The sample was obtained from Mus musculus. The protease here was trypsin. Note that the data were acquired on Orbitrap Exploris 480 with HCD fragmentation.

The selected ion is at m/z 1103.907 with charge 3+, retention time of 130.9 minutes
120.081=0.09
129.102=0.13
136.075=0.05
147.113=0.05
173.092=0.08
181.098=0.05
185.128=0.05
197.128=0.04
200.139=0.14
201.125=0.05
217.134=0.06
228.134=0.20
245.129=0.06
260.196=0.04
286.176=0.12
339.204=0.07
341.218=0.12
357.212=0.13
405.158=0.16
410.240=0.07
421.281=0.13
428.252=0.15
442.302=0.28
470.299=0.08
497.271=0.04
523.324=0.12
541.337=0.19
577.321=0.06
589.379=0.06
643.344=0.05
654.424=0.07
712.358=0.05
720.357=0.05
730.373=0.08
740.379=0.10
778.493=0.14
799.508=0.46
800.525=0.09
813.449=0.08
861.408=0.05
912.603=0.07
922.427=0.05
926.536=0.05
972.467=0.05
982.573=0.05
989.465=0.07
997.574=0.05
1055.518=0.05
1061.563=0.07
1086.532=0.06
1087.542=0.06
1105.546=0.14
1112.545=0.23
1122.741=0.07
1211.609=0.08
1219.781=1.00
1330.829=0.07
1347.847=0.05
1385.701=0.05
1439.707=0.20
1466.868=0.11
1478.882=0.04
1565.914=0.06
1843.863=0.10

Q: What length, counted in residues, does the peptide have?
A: 31 residues long.

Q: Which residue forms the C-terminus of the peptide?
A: Lysine (K).

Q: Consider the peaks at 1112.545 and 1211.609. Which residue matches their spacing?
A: A difference of 99.064 is observed; it matches valine (V), residue mass 99.068.

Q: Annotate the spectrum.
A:
147.113	y1 +K
260.196	y2 +I
577.321	y5 +STE
740.379	y6 +Y
1055.518	y9 +SEV
1112.545	y10 +G
1211.609	y11 +V
1439.707	y13 +PM
720.357	y13++
1843.863	y16 +PFC[Carbamidomethyl]
922.427	y16++
173.092	b2 +TA
286.176	b3 +L
357.212	b4 +A
470.299	b5 +L
541.337	b6 +A
654.424	b7 +I
982.573	b10 +AQE
1466.868	b15
129.102	y1-H2O
339.204	b4-H2O
523.324	b6-H2O
442.302	a5
405.158	PFC[Carbamidomethyl] internal
120.081	immonium F
136.075	immonium Y

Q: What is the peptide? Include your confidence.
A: TALALAIAQELGSKVPFC[Carbamidomethyl]PMVGSEVYSTEIK (0.99)

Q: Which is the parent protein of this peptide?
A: RuvB-like 1 (Ruvbl1, P60122), residues 77 to 107.

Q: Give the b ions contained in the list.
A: b2, b3, b4, b5, b6, b7, b10 and b15.